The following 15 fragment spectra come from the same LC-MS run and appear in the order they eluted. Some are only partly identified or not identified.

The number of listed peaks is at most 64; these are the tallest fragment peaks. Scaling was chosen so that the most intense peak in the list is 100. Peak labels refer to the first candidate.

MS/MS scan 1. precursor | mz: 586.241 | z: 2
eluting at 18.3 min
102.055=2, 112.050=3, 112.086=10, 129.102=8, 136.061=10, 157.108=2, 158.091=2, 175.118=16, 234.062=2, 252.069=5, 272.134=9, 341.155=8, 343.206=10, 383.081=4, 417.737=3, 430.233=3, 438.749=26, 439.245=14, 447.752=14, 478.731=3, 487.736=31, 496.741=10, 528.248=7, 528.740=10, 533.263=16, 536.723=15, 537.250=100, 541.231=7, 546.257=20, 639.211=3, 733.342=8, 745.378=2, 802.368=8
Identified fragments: E immonium at 102.055, R-NH3 immonium at 112.086, y1-H2O at 157.108, y1-NH3 at 158.091, y1 at 175.118, b2 at 272.134, b3-H3PO4 at 341.155, y5 at 533.263, precursor-H3PO4 2+ at 537.250, b5-H3PO4 at 541.231, b5 at 639.211, y7 at 733.342, y8-H3PO4 at 802.368
Leading candidate: RDS(+79.97)AEPSSSR
Chance of being right: 90%
PTMs: phosphorylation on S3 | Molecular formula: C41H71N16O22P | Cleavages seen: 4 of 9 | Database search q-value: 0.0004 | Observed mass: 1170.467 Da

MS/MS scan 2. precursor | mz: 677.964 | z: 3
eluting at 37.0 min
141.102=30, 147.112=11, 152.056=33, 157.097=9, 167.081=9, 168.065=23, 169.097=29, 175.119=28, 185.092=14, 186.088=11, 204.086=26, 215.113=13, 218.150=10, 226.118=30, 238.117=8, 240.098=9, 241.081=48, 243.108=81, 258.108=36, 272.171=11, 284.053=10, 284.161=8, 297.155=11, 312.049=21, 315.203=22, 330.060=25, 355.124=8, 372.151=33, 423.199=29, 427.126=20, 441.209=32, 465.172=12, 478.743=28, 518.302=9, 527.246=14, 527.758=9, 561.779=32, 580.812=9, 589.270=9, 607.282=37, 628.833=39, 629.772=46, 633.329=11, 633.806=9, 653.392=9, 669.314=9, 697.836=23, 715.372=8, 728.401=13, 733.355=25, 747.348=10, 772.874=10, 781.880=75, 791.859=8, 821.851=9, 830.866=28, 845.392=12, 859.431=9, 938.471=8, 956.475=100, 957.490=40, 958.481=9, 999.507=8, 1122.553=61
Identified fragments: int PA-CO at 141.102, y1 at 147.112, int SP-CO at 157.097, int SP-H2O at 167.081, int PA at 169.097, int SP at 185.092, int GQ at 186.088, a3 at 215.113, int PAG at 226.118, int QE-H2O at 240.098, b3 at 243.108, int QE at 258.108, int PAGA at 297.155, b4-NH3 at 355.124, b4 at 372.151, int PAGAGS at 441.209, y8 2+ at 478.743, y4 at 518.302, y10-H3PO4 2+ at 561.779, y5 at 633.329, y12-H3PO4 2+ at 633.806, y14-H3PO4 2+ at 697.836, y15-H3PO4 2+ at 733.355, y16-H3PO4 2+ at 781.880, y16 2+ at 830.866, y7 at 859.431, y8-H2O at 938.471, y8 at 956.475, y10-H3PO4 at 1122.553
Leading candidate: GGQEPAGAGSPS(+79.97)PPEDRNTK
Chance of being right: 99%
PTMs: phosphorylation on S12 | Molecular formula: C79H127N26O35P | Cleavages seen: 7 of 19 | Observed mass: 2030.870 Da

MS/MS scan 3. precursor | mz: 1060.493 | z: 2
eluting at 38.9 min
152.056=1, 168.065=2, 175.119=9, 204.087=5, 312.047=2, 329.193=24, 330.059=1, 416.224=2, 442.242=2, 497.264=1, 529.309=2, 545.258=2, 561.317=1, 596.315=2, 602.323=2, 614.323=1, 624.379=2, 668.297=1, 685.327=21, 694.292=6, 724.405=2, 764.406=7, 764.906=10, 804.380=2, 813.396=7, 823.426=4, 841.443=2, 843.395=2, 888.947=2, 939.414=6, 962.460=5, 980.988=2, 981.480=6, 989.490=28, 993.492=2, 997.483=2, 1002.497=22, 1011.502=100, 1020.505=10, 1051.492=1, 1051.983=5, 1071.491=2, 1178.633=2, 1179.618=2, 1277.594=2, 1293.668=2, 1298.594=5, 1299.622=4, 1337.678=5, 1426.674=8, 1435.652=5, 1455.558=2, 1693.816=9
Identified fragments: y1 at 175.119, y3 at 329.193, b4 at 442.242, y6-H3PO4 at 596.315, b6-NH3 at 668.297, b6 at 685.327, y6 at 694.292, y7-H3PO4 at 724.405, y7-H2O at 804.380, b8 at 843.395, precursor-H3PO4 2+ at 1011.502, precursor-H2O 2+ at 1051.492, precursor-NH3 2+ at 1051.983, y11-H3PO4 at 1179.618, y11 at 1277.594, b12 at 1298.594, y13-H3PO4 at 1337.678, y13 at 1435.652, b16-H3PO4 at 1693.816
Leading candidate: RVGEQDSAPTQEKPTS(+79.97)PGR
Chance of being right: 60%
Competing matches: RVGEQDSAPTQEKPT(+79.97)SPGR (30%)
Too few site-determining ions to place the modification firmly.
Observed mass: 2118.971 Da

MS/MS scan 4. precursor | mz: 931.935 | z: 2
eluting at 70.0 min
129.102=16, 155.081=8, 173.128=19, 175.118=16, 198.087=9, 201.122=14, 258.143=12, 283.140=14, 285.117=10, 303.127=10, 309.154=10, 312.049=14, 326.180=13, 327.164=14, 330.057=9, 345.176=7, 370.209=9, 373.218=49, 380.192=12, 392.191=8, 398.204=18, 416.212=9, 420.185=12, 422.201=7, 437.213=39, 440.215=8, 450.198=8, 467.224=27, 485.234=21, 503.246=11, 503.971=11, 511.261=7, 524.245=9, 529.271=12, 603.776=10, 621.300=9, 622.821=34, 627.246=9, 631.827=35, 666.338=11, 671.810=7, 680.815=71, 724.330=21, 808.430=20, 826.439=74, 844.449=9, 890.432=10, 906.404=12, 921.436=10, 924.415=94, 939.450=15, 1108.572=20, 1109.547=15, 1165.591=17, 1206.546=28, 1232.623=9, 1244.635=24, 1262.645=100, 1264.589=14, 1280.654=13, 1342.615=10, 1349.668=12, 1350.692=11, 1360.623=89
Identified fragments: int PG at 155.081, a2 at 173.128, y1 at 175.118, b2 at 201.122, b3 at 258.143, int PGQ at 283.140, int GSAS at 303.127, int PGPG at 309.154, b4-H2O at 327.164, b4 at 345.176, y3 at 373.218, int PGQP at 380.192, b5-H2O at 398.204, b5 at 416.212, int PGPGQ at 437.213, int PGQPS at 467.224, b6-H2O at 485.234, b6 at 503.246, y5-H3PO4 at 529.271, y11 2+ at 603.776, y5 at 627.246, y13-H3PO4 2+ at 631.827, y13-H2O 2+ at 671.810, y13 2+ at 680.815, y14 2+ at 724.330, y8-H3PO4 at 826.439, y8-H2O at 906.404, b11-H2O at 921.436, y8 at 924.415, b11 at 939.450, y11-H3PO4 at 1108.572, y12-H3PO4 at 1165.591, y11 at 1206.546, y13-H3PO4 at 1262.645, y13-H2O at 1342.615, y14-H3PO4 at 1349.668, y13 at 1360.623
Leading candidate: SLGSASPGPGQPSLSS(+79.97)PTR
Chance of being right: 85%
Competing matches: SLGSASPGPGQPSLS(+79.97)SPTR (10%)
Too few site-determining ions to place the modification firmly.
PTMs: phosphorylation on S16 | Molecular formula: C74H124N23O31P | Cleavages seen: 10 of 18 | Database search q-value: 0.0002 | Protein: Palmitoyltransferase (ZDHHC5, G7ND99) | Species: Macaca mulatta | Observed mass: 1861.855 Da

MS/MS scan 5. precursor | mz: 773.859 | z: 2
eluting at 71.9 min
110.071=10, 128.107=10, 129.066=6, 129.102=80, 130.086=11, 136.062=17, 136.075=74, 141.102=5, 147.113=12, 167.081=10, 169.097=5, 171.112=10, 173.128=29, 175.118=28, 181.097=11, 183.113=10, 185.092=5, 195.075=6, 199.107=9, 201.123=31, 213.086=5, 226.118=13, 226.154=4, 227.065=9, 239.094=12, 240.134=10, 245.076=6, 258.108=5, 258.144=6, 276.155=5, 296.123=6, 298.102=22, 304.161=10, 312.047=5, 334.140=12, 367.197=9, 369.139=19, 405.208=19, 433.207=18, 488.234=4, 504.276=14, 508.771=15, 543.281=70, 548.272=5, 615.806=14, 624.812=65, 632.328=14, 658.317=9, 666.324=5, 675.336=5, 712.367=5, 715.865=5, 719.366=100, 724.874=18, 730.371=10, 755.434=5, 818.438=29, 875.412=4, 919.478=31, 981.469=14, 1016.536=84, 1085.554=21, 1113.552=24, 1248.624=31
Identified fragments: Y immonium at 136.075, int PT-CO at 171.112, a2 at 173.128, y1 at 175.118, int PT-H2O at 181.097, b2-H2O at 183.113, int PT at 199.107, b2 at 201.123, y2 at 304.161, y3 at 405.208, b4-H3PO4 at 433.207, y4 at 504.276, y9 2+ at 508.771, y10-H3PO4 2+ at 543.281, y11-H3PO4 2+ at 624.812, y5 at 632.328, y12-H3PO4 2+ at 675.336, y6 at 719.366, precursor-H3PO4 2+ at 724.874, b7-H3PO4 at 730.371, y7 at 818.438, y8 at 919.478, y9 at 1016.536, y10-H3PO4 at 1085.554, y11-H3PO4 at 1248.624
Leading candidate: VTYS(+79.97)PTVSQVTER
Chance of being right: 99%
PTMs: phosphorylation on S4 | Molecular formula: C63H104N17O26P | Cleavages seen: 10 of 12 | Observed mass: 1545.703 Da

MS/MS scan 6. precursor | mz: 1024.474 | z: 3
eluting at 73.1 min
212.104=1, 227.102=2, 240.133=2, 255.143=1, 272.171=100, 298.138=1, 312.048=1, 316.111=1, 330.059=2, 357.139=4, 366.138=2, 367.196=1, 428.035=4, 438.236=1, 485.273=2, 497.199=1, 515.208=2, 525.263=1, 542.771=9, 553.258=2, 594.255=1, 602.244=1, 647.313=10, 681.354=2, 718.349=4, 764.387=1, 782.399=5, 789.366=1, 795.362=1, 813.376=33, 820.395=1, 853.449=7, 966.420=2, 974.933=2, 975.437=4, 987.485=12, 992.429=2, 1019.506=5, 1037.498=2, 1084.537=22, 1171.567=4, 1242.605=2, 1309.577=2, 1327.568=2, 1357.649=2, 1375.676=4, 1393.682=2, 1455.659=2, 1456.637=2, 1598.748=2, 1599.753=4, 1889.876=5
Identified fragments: y2-NH3 at 255.143, y2 at 272.171, int PAE at 298.138, int PSGD at 357.139, int PPAT at 367.196, int PPATA at 438.236, b5 at 485.273, int PSGDAS at 515.208, y10 2+ at 542.771, int PSPAEA at 553.258, y5 at 647.313, y6 at 718.349, b8-H2O at 764.387, b8 at 782.399, y9 at 987.485, b11-H3PO4 at 1019.506, y10 at 1084.537, y11 at 1171.567, y12 at 1242.605, b15-H3PO4 at 1375.676, b15-H2O at 1455.659, b15-NH3 at 1456.637, y16 at 1598.748, b21-H3PO4 at 1889.876
Leading candidate: ATKPSPAEAPS(+79.97)PTASPSGDASPPATAPYDPR
Chance of being right: 65%
Competing matches: ATKPSPAEAPSPTAS(+79.97)PSGDASPPATAPYDPR (15%); none of these (20%)
Too few site-determining ions to place the modification firmly.
Observed mass: 3070.400 Da

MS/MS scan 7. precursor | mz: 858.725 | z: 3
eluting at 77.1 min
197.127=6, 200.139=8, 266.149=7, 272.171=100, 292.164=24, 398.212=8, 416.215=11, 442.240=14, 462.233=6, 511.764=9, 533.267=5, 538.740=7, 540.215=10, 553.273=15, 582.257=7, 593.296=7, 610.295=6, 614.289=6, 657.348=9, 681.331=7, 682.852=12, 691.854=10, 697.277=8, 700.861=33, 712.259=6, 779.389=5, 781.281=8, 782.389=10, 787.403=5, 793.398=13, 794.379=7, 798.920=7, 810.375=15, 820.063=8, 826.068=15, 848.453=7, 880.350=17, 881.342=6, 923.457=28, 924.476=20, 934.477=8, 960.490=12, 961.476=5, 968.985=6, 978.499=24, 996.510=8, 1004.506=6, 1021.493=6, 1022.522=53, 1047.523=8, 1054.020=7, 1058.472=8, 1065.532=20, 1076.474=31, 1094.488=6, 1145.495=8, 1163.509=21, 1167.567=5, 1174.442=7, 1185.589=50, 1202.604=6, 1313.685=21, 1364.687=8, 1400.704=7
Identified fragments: int PV at 197.127, b2 at 200.139, y2 at 272.171, int YK at 292.164, b4 at 416.215, y4-H3PO4 at 442.240, b9 2+ at 462.233, b10 2+ at 511.764, y10-H3PO4 2+ at 538.740, y4 at 540.215, b5 at 553.273, y11-H3PO4 2+ at 582.257, b11 2+ at 593.296, b6 at 610.295, y6-H3PO4 at 614.289, b12 2+ at 657.348, b7 at 681.331, b13-H2O 2+ at 691.854, b13 2+ at 700.861, y6 at 712.259, y7-H3PO4 at 781.281, b15 2+ at 798.920, b8 at 810.375, precursor-H3PO4 3+ at 826.068, b16 2+ at 848.453, y8-H3PO4 at 880.350, b9 at 923.457, b19-H3PO4 2+ at 968.985, b10-H2O at 1004.506, b10 at 1022.522, y10-H3PO4 at 1076.474, y11-H3PO4 at 1163.509, b11-H2O at 1167.567, y10 at 1174.442, b11 at 1185.589, b12 at 1313.685, b13 at 1400.704
Leading candidate: AKTDHGAEIVYKSPVVS(+79.97)GDTS(+79.97)PR
Chance of being right: 95%
PTMs: phosphorylation on S17 and phosphorylation on S21 | Molecular formula: C104H170N30O42P2 | Cleavages seen: 16 of 22 | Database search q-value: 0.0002 | Observed mass: 2573.153 Da

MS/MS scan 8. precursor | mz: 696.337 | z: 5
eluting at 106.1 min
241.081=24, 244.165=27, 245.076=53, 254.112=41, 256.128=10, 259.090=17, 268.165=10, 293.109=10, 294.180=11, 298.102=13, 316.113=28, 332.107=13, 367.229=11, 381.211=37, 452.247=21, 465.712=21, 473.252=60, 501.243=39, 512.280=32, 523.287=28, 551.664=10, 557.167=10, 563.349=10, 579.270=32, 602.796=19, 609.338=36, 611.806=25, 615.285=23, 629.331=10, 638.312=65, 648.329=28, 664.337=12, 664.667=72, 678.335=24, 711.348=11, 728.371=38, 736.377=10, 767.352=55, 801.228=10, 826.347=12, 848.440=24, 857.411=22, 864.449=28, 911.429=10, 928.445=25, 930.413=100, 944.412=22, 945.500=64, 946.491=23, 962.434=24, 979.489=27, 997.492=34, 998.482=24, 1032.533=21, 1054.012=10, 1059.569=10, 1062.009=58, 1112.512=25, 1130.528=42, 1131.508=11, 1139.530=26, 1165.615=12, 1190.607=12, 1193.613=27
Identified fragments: int EE-H2O at 241.081, int ED at 245.076, int PAS at 256.128, int EE at 259.090, int YE at 293.109, y2 at 294.180, int EDA-H2O at 298.102, int EDA at 316.113, y3 at 381.211, y4 at 452.247, y8 2+ at 465.712, b5-H3PO4 at 512.280, y5 at 523.287, b6-H3PO4 at 609.338, b13-H3PO4 2+ at 629.331, y6 at 638.312, b15-H3PO4 2+ at 728.371, y7 at 767.352, b17-H3PO4 2+ at 857.411, b9-H3PO4 at 864.449, y8 at 930.413, b9-H2O at 944.412, b9 at 962.434, b11-H3PO4 at 1032.533, y19 2+ at 1062.009, b11-H2O at 1112.512, b11 at 1130.528
Leading candidate: AKTQT(+79.97)PPASPAPQPTEERLPSSPVYEDAASFK
Chance of being right: 75%
Competing matches: AKT(+79.97)QTPPASPAPQPTEERLPSSPVYEDAASFK (10%); none of these (15%)
Too few site-determining ions to place the modification firmly.
Protein: Src substrate cortactin (CTTN, A0A1D5RDP4) | Species: Macaca mulatta | Observed mass: 3476.649 Da

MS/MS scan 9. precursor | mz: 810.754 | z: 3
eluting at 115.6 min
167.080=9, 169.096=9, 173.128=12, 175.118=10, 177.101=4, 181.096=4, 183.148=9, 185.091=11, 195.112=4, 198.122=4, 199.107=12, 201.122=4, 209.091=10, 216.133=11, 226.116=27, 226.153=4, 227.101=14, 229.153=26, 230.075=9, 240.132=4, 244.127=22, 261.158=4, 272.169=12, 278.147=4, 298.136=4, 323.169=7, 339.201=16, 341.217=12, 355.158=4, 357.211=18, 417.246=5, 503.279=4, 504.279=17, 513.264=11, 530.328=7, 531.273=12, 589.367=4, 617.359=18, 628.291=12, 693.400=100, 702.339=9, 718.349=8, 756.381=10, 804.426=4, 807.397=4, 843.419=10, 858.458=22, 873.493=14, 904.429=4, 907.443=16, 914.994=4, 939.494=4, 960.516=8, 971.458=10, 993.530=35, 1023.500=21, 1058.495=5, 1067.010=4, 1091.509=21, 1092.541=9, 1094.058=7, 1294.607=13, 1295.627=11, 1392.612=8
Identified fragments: int PS-H2O at 167.080, int SL-CO at 173.128, y1 at 175.118, int PS at 185.091, int PP at 195.112, int SL at 201.122, a2 at 216.133, b2-H2O at 226.116, b2-NH3 at 227.101, b2 at 244.127, int IF at 261.158, y2 at 272.169, b3-H2O at 339.201, b3 at 357.211, b4 at 504.279, int PSGSLA at 513.264, a5 at 589.367, b5 at 617.359, y6 at 693.400, b8 at 858.458, y8-H3PO4 at 873.493, y17 2+ at 907.443, y18-H3PO4 2+ at 914.994, y9-H3PO4 at 960.516, y8 at 971.458, b19 2+ at 1023.500, y9 at 1058.495, y20 2+ at 1094.058
Leading candidate: DKIFLPSGSLADKSPT(+79.97)PPNLPR
Chance of being right: 95%
PTMs: phosphorylation on T16 | Molecular formula: C106H173N28O35P | Cleavages seen: 11 of 21 | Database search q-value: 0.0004 | Protein: Rho GTPase-activating protein 32 (ARHGAP32, A0A5F8AFZ7) | Species: Macaca mulatta | Observed mass: 2429.240 Da

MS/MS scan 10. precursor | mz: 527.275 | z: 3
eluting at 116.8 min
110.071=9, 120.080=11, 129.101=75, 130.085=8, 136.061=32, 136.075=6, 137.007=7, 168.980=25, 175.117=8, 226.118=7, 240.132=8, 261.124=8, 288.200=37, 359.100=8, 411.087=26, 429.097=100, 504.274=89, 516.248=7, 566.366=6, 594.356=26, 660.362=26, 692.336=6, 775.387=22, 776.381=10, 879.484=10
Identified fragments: y1 at 175.117, y2 at 288.200, y4 at 504.274, b6-H3PO4 at 594.356, y6 at 660.362, b6 at 692.336, y7 at 775.387, b9-H3PO4 at 879.484
Leading candidate: SKLS(+79.97)PVLDGVSELR
Chance of being right: 75%
Competing matches: S(+79.97)KLSPVLDGVSELR (25%)
Too few site-determining ions to place the modification firmly.
Observed mass: 1578.803 Da

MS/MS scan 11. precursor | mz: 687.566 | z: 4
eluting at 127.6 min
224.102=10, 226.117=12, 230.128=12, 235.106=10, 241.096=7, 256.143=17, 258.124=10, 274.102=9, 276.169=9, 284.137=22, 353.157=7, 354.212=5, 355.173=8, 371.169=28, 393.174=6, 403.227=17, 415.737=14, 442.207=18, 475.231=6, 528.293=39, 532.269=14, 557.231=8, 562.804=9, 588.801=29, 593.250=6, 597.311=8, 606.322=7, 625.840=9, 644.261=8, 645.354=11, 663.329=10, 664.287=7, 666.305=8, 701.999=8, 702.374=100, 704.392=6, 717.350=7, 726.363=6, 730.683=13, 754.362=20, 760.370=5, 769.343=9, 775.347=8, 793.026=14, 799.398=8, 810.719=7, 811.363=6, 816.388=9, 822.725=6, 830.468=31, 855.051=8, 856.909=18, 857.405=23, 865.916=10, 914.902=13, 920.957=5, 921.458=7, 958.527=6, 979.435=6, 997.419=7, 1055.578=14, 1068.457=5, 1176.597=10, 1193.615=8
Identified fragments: int PQ at 226.117, int PW-CO at 256.143, y4-NH3 2+ at 258.124, int ASD at 274.102, int FK at 276.169, int PW at 284.137, b3-H2O at 353.157, int PQK at 354.212, int PWA at 355.173, b3 at 371.169, y3 at 403.227, y7 2+ at 415.737, b4 at 442.207, y9 2+ at 528.293, y4 at 532.269, int PWASD at 557.231, y10-H3PO4 2+ at 562.804, y11-H3PO4 2+ at 606.322, b6 at 644.261, y5 at 645.354, y17 3+ at 701.999, y6 at 702.374, y19 3+ at 769.343, y13-NH3 2+ at 775.347, y20 3+ at 793.026, y7 at 830.468, y21 3+ at 855.051, y15-H3PO4 2+ at 865.916, y15 2+ at 914.902, y8 at 958.527, y9 at 1055.578
Leading candidate: SPWASDFKDFQESS(+79.97)PQKGLEVER
Chance of being right: 95%
PTMs: phosphorylation on S14 | Molecular formula: C118H176N31O43P | Cleavages seen: 12 of 22 | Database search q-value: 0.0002 | Observed mass: 2746.235 Da

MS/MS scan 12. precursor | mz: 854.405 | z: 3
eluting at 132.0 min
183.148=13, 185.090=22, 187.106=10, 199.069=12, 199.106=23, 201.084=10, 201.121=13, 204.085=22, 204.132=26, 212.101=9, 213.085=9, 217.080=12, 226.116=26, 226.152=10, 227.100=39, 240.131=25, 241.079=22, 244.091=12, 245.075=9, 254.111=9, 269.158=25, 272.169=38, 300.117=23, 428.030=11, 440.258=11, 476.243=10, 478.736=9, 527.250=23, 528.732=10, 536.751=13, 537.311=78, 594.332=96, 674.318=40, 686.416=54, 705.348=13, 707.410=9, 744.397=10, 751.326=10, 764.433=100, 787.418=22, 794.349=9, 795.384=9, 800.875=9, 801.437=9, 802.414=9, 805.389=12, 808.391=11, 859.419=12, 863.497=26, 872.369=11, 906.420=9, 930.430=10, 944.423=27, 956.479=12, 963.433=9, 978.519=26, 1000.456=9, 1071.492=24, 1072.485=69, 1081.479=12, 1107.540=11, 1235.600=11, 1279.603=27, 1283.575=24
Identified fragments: y5 2+ at 269.158, y2 at 272.169, y4 at 440.258, y5 at 537.311, y6 at 594.332, y7 at 707.410, y8 at 764.433, y9 at 863.497, b9-H3PO4 at 956.479, y10 at 978.519, b10-H3PO4 at 1071.492, y13 at 1279.603
Leading candidate: RNS(+79.97)PAFLSTDLGDEDVGLGPPAPR
Chance of being right: 60%
Competing matches: RNSPAFLS(+79.97)TDLGDEDVGLGPPAPR (20%); RNSPAFLST(+79.97)DLGDEDVGLGPPAPR (5%)
Too few site-determining ions to place the modification firmly.
Observed mass: 2560.193 Da

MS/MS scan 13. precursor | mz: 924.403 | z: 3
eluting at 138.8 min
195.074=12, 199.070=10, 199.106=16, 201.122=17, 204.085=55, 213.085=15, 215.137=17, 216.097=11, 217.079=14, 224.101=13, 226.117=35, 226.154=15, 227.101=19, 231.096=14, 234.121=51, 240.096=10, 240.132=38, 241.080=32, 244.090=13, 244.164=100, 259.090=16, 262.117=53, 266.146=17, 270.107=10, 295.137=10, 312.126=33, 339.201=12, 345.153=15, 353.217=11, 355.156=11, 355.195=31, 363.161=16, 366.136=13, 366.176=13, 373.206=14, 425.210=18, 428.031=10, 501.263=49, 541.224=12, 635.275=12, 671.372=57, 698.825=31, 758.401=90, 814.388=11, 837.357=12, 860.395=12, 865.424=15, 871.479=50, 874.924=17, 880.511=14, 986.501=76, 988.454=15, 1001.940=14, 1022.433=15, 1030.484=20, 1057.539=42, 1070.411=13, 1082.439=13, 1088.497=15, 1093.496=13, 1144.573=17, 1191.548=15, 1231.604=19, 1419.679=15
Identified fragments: int EP-CO at 199.106, int LS at 201.122, y2-H2O at 226.154, int EP at 227.101, a2 at 234.121, y2 at 244.164, b2 at 262.117, b3-H2O at 345.153, int GAEP at 355.156, y3-H2O at 355.195, b3 at 363.161, y3 at 373.206, y5 at 501.263, y7 at 671.372, y8 at 758.401, y9 at 871.479, y10 at 986.501, y11 at 1057.539, b9-H3PO4 at 1070.411, y12 at 1144.573, y13 at 1231.604, y15 at 1419.679
Leading candidate: NFTFNDDFS(+79.97)PSSTSSADLSGLGAEPK
Chance of being right: 80%
Competing matches: NFTFNDDFSPS(+79.97)STSSADLSGLGAEPK (5%); none of these (15%)
Too few site-determining ions to place the modification firmly.
Observed mass: 2770.187 Da

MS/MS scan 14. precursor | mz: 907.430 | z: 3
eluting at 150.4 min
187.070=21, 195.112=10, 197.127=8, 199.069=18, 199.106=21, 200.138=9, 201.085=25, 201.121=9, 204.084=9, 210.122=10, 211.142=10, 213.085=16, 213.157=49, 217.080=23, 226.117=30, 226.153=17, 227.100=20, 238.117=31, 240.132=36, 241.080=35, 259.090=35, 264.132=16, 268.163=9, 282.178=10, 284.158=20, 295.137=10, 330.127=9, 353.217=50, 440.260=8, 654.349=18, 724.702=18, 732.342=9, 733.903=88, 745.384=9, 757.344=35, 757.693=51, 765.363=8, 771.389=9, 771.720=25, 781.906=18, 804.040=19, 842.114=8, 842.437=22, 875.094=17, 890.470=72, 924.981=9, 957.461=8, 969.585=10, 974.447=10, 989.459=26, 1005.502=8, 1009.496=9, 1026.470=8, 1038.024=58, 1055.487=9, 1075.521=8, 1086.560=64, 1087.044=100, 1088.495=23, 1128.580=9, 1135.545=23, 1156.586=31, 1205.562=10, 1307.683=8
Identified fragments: b2 at 213.157, int LPA at 282.178, b4-H3PO4 at 353.217, y4 at 440.260, y13 2+ at 733.903, y16 2+ at 890.470, y17-H3PO4 2+ at 924.981, y9 at 969.585, y19-H3PO4 2+ at 1038.024, y20-H3PO4 2+ at 1086.560, y20 2+ at 1135.545, y22-H3PO4 2+ at 1205.562
Leading candidate: LVGT(+79.97)PPES(+79.97)PSEPREDVLGFLPAPR
Chance of being right: 90%
PTMs: phosphorylation on T4 and phosphorylation on S8 | Molecular formula: C115H184N30O42P2 | Cleavages seen: 6 of 23 | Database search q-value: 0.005 | Observed mass: 2719.268 Da

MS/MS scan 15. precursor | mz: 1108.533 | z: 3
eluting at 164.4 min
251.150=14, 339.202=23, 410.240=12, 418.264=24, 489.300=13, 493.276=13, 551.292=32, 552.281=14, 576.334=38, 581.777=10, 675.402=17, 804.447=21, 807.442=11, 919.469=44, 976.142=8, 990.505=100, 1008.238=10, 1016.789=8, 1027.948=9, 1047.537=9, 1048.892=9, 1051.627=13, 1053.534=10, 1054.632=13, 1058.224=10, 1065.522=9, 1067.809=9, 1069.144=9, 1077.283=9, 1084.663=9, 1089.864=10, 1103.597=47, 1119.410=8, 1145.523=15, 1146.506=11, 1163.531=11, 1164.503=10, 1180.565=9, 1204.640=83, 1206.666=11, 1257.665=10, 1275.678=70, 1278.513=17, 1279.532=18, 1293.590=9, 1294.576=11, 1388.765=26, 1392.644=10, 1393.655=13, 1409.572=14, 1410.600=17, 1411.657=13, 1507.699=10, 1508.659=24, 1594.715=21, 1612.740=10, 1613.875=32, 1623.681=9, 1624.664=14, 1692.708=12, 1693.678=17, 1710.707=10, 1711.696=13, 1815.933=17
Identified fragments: b2 at 251.150, int PQL at 339.202, int PQLA at 410.240, y4 at 418.264, y5 at 489.300, b5 at 551.292, y6 at 576.334, y7 at 675.402, y8 at 804.447, y16 2+ at 807.442, y9 at 919.469, y10 at 990.505, b11-H3PO4 at 1065.522, y11 at 1103.597, b12-H3PO4 at 1180.565, y12 at 1204.640, y13-H2O at 1257.665, y13 at 1275.678, b12 at 1278.513, y14 at 1388.765, b13 at 1409.572, b14 at 1508.659, b16-H3PO4 at 1612.740, y16 at 1613.875, b15 at 1623.681, b16-H2O at 1692.708, b16-NH3 at 1693.678, b16 at 1710.707, b16 13C at 1711.696, y18 at 1815.933
Leading candidate: HLSNVS(+79.97)STGSIDMVDSPQLATLADEVSASLAK
Chance of being right: 35%
Competing matches: HLSNVSS(+79.97)TGSIDMVDSPQLATLADEVSASLAK (30%); HLSNVSSTGS(+79.97)IDMVDSPQLATLADEVSASLAK (15%); HLSNVSST(+79.97)GSIDMVDSPQLATLADEVSASLAK (10%)
Too few site-determining ions to place the modification firmly.
Observed mass: 3322.577 Da

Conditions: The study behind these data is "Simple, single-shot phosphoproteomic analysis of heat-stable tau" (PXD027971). Organisms in this study: Macaca mulatta and Rattus norvegicus. The study develops an antibody-free, single-shot LC-MS/MS method to profile phosphorylation across the whole heat-stable tau protein, first in young versus aged rat frontal cortex and then in rhesus macaque prefrontal cortex. Macaques of different ages, young (<18 years) and aged (>18 years), including an aged animal with known low tau phosphorylation, were analysed. Each sample was run as total lysate and after TiO2 phosphopeptide enrichment, using either DTT or TCEP reduction. Heat-stable (boiled, high salt, beta-mercaptoethanol) brain lysate; DTT or TCEP reduction, iodoacetamide alkylation, trypsin digestion, C18 desalting; total or TiO2-enriched phosphopeptides; nanoAcquity C18 140 min gradient, Q Exactive Plus, top-20 DDA HCD. Sample details: material: dorsolateral prefrontal cortex; time: 7 years of age; age group: young; extract: heat-stable fraction, TiO2 phosphopeptide enrichment. Cleaved with trypsin.